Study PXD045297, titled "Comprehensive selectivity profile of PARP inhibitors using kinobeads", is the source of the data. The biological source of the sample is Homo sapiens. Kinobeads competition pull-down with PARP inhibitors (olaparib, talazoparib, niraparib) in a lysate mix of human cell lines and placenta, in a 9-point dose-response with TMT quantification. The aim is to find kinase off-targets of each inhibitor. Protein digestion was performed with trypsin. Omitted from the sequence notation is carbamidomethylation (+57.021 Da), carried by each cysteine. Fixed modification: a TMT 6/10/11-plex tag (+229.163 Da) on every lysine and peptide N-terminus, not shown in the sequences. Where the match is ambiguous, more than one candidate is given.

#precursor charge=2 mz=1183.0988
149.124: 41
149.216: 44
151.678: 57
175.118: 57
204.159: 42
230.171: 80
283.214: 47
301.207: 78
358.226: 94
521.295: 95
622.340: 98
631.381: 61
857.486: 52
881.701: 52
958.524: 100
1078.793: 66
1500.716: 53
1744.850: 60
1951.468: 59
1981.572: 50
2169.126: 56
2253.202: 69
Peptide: AGYTPFANGPSDTPEEILTR
Certainty: 0.90
Modifications: only the fixed ones
Monoisotopic mass: 2364.1800 Da
Share of listed intensity explained: 51%
Backbone bonds with an ion: 8 of 19
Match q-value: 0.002
From protein: Ribosomal protein S6 kinase alpha-1 (RPS6KA1, Q15418)
Protein's organism: Homo sapiens
Precursor neutral mass: 2364.183 Da
Matched peaks: y1 175.118, whole tag 230.171, b1 301.207, b2 358.226, b3 521.295, b4 622.340, y5 631.381, y7 857.486, y8 958.524